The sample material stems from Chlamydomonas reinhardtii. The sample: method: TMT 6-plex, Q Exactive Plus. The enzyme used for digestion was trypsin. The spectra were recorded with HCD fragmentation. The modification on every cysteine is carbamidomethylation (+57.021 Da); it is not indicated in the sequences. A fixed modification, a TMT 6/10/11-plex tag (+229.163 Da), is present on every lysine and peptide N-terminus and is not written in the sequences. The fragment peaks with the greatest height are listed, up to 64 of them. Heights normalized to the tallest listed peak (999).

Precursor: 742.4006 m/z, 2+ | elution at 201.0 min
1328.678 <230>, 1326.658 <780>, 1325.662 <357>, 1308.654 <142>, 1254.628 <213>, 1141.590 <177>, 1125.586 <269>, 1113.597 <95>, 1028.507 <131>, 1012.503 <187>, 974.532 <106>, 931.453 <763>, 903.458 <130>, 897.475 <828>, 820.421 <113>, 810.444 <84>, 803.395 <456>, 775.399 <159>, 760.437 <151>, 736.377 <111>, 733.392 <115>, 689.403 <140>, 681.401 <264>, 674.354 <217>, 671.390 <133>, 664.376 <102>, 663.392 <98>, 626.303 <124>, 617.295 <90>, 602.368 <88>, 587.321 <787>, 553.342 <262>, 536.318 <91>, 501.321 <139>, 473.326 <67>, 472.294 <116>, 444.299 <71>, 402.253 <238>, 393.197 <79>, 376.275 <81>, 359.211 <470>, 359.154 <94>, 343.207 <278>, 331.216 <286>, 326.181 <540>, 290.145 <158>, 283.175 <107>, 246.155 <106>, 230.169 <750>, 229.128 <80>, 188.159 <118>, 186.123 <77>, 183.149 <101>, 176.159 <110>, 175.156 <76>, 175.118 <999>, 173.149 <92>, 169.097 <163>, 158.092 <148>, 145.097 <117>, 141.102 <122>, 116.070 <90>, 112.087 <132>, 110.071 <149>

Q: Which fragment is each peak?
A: R-NH3 immonium at 112.087, internal PA-CO at 141.102, y1-NH3 at 158.092, internal PA at 169.097, y1 at 175.118, y2-NH3 at 229.128, tag ion at 230.169, y2 at 246.155, y3-NH3 at 326.181, a1 at 331.216, y3 at 343.207, b1 at 359.211, a2 at 444.299, b2 at 472.294, y5-NH3 at 536.318, y5 at 553.342, b3 at 587.321, y6-NH3 at 664.376, b4 at 674.354, y6 at 681.401, precursor-H2O++ at 733.392, a5 at 775.399, b5 at 803.395, y7 at 810.444, y8 at 897.475, a6 at 903.458, b6 at 931.453, y9 at 1012.503, b7 at 1028.507, a8 at 1113.597, y10 at 1125.586, b8 at 1141.590

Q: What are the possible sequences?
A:
- ELDSEQPLPAR [99%]

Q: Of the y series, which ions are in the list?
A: y1, y2, y3, y5, y6, y7, y8, y9 and y10.